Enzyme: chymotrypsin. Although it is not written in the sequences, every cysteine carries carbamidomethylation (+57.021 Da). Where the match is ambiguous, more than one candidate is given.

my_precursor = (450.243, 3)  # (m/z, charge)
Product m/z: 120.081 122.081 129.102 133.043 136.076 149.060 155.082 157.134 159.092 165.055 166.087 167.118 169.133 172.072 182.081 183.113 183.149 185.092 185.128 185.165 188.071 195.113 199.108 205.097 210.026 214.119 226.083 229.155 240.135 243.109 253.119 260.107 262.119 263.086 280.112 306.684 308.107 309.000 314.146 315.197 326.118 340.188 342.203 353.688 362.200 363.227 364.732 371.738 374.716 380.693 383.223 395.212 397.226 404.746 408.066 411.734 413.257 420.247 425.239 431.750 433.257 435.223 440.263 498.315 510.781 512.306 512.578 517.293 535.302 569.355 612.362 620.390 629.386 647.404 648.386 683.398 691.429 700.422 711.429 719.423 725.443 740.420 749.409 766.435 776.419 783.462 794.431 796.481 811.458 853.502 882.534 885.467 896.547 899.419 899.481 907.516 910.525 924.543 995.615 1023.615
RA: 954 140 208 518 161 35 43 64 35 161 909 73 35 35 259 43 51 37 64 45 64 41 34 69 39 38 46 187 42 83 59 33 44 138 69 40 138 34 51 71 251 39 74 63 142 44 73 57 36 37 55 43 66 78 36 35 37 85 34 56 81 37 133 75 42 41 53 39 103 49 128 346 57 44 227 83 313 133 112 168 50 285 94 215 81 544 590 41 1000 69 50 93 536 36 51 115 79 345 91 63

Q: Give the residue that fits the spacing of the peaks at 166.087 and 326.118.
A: Subtraction gives 160.031, which matches the residue mass of cysteine (C) with carbamidomethylation (160.031).

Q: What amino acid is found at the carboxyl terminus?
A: Residue: phenylalanine (F).

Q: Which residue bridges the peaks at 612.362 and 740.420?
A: With a residue mass of 128.059, glutamine (Q) matches the gap of 128.058.

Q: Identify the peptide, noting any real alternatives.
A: {"KRNVNQAIVCF": "99%"}

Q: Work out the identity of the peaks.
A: immonium F = 120.081, immonium C(cam) = 133.043, y(1) = 166.087, b(5)^2 = 306.684, y(2)-H2O = 308.107, internal NQA = 314.146, y(2) = 326.118, b(6)-NH3^2 = 362.200, b(7)-H2O^2 = 397.226, b(4) = 498.315, b(9)^2 = 512.306, b(5) = 612.362, b(6) = 740.420, a(7) = 783.462, b(7)-NH3 = 794.431, b(7) = 811.458, a(8) = 896.547, b(8)-NH3 = 907.516, b(8) = 924.543, a(9) = 995.615, b(9) = 1023.615

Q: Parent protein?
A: Probable splicing factor, arginine/serine-rich 2 (rsp-2, Q23120), residues 146 to 156.

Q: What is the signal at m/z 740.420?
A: m/z: 740.420 | Ion: b(6) | Description: the first 6 residues (KRNVNQ), charge 1+

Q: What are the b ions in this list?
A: b4, b5, b6, b7, b8 and b9.